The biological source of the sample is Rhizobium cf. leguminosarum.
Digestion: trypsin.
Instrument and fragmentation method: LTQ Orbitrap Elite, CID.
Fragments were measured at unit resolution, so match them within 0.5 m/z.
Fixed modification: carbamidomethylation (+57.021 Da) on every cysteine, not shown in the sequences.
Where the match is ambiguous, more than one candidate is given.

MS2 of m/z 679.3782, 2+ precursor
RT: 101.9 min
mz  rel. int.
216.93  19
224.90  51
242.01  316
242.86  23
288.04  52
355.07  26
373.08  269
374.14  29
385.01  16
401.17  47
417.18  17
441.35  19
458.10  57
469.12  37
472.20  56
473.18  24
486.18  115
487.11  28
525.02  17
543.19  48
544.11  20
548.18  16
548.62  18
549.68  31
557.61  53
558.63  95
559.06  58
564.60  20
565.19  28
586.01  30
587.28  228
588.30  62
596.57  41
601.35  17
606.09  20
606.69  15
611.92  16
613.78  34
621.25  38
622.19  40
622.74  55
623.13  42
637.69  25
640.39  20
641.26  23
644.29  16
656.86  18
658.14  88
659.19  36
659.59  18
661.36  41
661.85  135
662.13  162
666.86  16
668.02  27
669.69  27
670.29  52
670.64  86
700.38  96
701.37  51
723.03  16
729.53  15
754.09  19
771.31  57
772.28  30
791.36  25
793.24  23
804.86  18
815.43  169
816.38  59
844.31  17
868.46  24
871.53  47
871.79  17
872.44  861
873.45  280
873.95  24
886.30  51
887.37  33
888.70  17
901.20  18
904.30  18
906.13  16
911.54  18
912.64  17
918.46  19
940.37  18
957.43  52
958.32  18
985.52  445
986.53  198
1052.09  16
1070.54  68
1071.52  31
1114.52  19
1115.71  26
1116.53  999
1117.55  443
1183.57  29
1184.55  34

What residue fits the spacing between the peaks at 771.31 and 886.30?
Observed 114.99, residue mass 115.03, matched to aspartate (D).

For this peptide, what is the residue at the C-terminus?
R, that is, arginine.

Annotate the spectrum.
| m/z | ion |
|---|---|
| 288.04 | y2 +LR |
| 401.17 | y3 +L |
| 472.20 | y4 +A |
| 587.28 | y5 +D |
| 700.38 | y6 +I |
| 815.43 | y7 +D |
| 872.44 | y8 +G |
| 985.52 | y9 +L |
| 1116.53 | y10 +M |
| 558.63 | y10++ |
| 622.74 | y11++ +Q |
| 242.01 | b2 +LQ |
| 373.08 | b3 +M |
| 486.18 | b4 +L |
| 543.19 | b5 +G |
| 658.14 | b6 +D |
| 771.31 | b7 +I |
| 886.30 | b8 +D |
| 957.43 | b9 +A |
| 1070.54 | b10 +L |
| 1183.57 | b11 +L |
| 355.07 | b3-H2O |
| 469.12 | b4-NH3 |
| 641.26 | b6-NH3 |
| 670.64 | precursor-H2O++ |
| 374.14 | b3 M+1 |
| 473.18 | y4 M+1 |
| 487.11 | b4 M+1 |
| 544.11 | b5 M+1 |
| 588.30 | y5 M+1 |
| 659.19 | b6 M+1 |
| 701.37 | y6 M+1 |
| 772.28 | b7 M+1 |
| 816.38 | y7 M+1 |
| 873.45 | y8 M+1 |
| 887.37 | b8 M+1 |
| 958.32 | b9 M+1 |
| 986.53 | y9 M+1 |
| 1071.52 | b10 M+1 |
| 1117.55 | y10 M+1 |

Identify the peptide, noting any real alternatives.
LQMLGDIDALLR
Confidence: 99%
Close rivals: nothing close

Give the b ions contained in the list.
b2, b3, b4, b5, b6, b7, b8, b9, b10 and b11.

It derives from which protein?
Nucleotidyltransferase family protein (EHI47_31765, A0A444HM05, Rhizobium leguminosarum), residues 281 to 292 (shared; other genes: 2).

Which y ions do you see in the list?
y2, y3, y4, y5, y6, y7, y8, y9, y10 and y11.

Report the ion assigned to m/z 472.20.
m/z 472.20 = y4; the last 4 residues (ALLR), charge 1+.